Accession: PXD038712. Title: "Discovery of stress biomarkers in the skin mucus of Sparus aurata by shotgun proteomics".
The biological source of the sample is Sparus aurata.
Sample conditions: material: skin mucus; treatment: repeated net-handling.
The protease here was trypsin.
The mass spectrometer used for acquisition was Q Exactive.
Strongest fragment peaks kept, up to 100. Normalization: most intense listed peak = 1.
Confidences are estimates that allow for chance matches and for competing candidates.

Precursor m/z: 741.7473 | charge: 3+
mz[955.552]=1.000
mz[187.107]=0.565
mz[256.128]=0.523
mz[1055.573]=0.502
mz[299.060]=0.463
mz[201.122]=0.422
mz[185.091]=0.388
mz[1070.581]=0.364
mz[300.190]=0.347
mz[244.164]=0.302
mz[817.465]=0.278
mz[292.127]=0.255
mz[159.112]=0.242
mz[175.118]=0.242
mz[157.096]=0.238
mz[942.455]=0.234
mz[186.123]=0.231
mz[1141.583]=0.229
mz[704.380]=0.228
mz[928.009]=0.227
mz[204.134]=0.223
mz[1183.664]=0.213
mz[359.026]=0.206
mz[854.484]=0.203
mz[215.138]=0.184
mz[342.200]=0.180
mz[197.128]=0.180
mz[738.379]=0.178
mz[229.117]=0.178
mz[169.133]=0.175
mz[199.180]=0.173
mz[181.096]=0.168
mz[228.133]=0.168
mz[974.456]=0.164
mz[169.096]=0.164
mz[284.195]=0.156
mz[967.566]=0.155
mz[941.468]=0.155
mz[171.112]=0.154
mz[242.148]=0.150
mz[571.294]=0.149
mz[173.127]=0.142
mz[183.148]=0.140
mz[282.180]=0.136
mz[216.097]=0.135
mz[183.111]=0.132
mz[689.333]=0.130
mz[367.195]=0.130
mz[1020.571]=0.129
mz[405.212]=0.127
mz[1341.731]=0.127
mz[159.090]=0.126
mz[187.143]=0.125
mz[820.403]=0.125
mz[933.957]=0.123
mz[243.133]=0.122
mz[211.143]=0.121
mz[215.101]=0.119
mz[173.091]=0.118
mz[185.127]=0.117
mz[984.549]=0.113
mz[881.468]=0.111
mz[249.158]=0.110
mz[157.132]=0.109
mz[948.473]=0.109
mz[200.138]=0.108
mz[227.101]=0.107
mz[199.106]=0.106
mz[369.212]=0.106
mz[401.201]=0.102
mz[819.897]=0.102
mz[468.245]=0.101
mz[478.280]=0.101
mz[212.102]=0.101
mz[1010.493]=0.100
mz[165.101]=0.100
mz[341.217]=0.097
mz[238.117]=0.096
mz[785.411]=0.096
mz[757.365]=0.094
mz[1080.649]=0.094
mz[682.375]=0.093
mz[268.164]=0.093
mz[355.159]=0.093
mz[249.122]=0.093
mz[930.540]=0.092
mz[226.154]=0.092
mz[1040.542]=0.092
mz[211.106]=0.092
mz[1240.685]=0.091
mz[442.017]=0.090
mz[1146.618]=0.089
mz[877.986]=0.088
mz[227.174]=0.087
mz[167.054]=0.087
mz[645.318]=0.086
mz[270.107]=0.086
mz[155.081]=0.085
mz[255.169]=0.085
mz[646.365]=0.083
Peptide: SPALTALDITGKPLYTLTYGK (very strong)
Chemical formula: C103H167N23O31
Precursor error: +0.1 ppm
Share of listed intensity explained: 27%
Observed mass: 2222.220 Da
Fragment assignments:
- y2-NH3, 187.11
- b3, 256.13
- y9, 1055.57
- b2, 185.09
- a2, 157.10
- y2-H2O, 186.12
- y17²⁺, 928.01
- y2, 204.13
- y10, 1183.66
- int(LDI), 342.20
- a3, 228.13
- int(PAL), 282.18
- y3, 367.20
- y12, 1341.73
- y18²⁺, 984.55
- b4, 369.21
- int(TALD), 401.20
- y4, 468.25
- a4, 341.22
- b3-H2O, 238.12
- y6, 682.38
- y11, 1240.69